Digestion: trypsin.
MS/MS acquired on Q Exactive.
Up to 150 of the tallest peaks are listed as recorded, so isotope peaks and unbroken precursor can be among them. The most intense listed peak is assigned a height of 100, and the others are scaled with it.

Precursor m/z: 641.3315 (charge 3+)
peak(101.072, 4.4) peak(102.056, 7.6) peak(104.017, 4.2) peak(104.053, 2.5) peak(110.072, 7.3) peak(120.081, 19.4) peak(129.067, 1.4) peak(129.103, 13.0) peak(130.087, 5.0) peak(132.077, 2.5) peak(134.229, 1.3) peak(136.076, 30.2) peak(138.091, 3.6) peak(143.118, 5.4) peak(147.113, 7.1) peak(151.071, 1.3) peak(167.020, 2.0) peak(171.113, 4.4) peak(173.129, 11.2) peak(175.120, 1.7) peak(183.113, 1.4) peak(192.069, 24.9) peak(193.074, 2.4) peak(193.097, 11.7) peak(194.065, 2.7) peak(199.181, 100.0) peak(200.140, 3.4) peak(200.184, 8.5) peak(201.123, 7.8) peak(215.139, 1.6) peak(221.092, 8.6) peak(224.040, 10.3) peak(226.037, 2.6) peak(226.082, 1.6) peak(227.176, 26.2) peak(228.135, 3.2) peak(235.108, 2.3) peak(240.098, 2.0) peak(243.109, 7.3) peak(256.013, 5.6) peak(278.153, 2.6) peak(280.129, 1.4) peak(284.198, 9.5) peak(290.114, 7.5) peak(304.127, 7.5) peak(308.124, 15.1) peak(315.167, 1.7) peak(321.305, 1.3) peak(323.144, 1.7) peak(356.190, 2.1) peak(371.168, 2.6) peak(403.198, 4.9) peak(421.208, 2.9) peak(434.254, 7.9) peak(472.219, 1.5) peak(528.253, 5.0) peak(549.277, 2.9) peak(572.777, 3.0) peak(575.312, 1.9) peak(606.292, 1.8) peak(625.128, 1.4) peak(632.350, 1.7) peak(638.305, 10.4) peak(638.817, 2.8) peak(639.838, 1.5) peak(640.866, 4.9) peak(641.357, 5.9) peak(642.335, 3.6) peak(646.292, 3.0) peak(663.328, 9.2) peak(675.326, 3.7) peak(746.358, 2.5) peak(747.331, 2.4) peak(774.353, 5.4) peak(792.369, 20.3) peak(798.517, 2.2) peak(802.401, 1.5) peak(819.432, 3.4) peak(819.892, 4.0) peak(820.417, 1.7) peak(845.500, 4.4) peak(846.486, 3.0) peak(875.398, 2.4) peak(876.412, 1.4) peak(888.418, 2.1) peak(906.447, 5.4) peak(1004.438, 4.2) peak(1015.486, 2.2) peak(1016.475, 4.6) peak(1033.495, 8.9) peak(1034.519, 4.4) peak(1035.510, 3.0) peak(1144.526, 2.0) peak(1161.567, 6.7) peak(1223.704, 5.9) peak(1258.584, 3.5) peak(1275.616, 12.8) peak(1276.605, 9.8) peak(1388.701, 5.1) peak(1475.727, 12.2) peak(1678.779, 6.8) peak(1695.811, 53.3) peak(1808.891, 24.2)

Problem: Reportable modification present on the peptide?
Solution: Nope.

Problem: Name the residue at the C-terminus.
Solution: K, lysine.

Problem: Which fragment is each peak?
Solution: 147.113 is y_1; 278.153 is y_2; 434.254 is y_3; 549.277 is y_4; 663.328 is y_5; 792.369 is y_6; 1033.495 is y_8; 1161.567 is y_9; 1275.616 is y_10; 638.305 is y_10++; 1388.701 is y_11; 1475.727 is y_12; 819.892 is y_13++; 1695.811 is y_14; 1808.891 is y_15; 227.176 is b_2; 284.198 is b_3; 129.103 is y_1-H2O; 130.087 is y_1-NH3; 646.292 is y_5-NH3; 774.353 is y_6-H2O; 888.418 is y_7-NH3; 1015.486 is y_8-H2O; 1016.475 is y_8-NH3; 1144.526 is y_9-NH3; 572.777 is y_9-NH3++; 1258.584 is y_10-NH3; 1678.779 is y_14-NH3; 199.181 is a_2; 143.118 is int(LG-CO); 171.113 is int(LG); 173.129 is int(SI-CO); 183.113 is int(SI-H2O); 193.097 is int(GY-CO); 200.140 is int(IN-CO); 201.123 is int(SI); 221.092 is int(GY); 228.135 is int(IN); 243.109 is int(NQ); 290.114 is int(GYS-H2O); 308.124 is int(GYS); 315.167 is int(SIN); 356.190 is int(INQ); 371.168 is int(NQQ); 421.208 is int(LGYS); 101.072 is immonium Q; 102.056 is immonium E; 104.053 is immonium M; 136.076 is immonium Y; 200.184 is a_2 13C

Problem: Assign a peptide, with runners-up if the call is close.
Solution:
1. LLGYSINQQIENDRMK | 99%

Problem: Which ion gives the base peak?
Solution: For m/z 199.181, the assignment is a_2: the first 2 residues (LL), charge 1+, minus CO.

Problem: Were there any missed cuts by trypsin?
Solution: 1, C-terminal to R14.

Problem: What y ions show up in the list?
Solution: y1, y2, y3, y4, y5, y6, y8, y9, y10, y11, y12, y13, y14 and y15.

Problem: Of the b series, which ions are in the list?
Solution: b2 and b3.